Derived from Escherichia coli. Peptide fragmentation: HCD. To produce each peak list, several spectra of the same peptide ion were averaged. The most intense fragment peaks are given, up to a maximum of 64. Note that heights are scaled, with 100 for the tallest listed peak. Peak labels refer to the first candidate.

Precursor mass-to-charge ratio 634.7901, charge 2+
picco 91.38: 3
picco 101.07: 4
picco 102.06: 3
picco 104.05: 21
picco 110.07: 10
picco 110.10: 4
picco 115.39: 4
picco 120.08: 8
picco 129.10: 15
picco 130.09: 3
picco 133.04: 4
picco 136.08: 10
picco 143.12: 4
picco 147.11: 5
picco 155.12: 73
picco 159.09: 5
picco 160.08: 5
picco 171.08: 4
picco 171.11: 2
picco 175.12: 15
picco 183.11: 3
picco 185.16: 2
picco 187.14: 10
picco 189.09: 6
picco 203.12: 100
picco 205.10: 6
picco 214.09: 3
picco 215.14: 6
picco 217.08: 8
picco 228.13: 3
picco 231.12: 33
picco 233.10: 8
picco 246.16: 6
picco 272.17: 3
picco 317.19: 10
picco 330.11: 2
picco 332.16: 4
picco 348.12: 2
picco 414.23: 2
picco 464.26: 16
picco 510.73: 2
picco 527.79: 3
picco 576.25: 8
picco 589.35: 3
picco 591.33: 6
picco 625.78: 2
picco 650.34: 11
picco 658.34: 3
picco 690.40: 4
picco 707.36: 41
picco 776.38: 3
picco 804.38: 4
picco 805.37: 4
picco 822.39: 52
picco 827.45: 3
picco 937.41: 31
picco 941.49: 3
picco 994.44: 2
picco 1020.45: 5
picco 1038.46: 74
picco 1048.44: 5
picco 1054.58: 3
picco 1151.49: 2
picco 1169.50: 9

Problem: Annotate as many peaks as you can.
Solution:
  104.05 imm M
  120.08 imm F
  159.09 imm W
  175.12 y1
  189.09 int(TD-28)
  203.12 a2
  205.10 int(MT-28)
  217.08 int(TD)
  231.12 b2
  233.10 int(MT)
  246.16 y2
  317.19 y3
  330.11 int(MTD-18)
  332.16 b3
  348.12 int(MTD)
  464.26 y4
  510.73 y9-18(2+)
  576.25 y10-18(2+)
  625.78 precursor-18(2+)
  650.34 y5
  707.36 y6
  805.37 y7-17
  822.39 y7
  937.41 y8
  1020.45 y9-18
  1038.46 y9
  1151.49 y10-18
  1169.50 y10

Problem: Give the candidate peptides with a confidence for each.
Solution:
- VMTDN[Deamidated]GWFAAR: secure

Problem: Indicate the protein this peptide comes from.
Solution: Phosphoglucomutase (pgm, P36938), residues 497 to 507.

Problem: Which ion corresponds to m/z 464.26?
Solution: The peak at m/z 464.26 comes from y4, that is, the last 4 residues (FAAR), charge 1+.

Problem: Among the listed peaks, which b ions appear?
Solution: b2 and b3.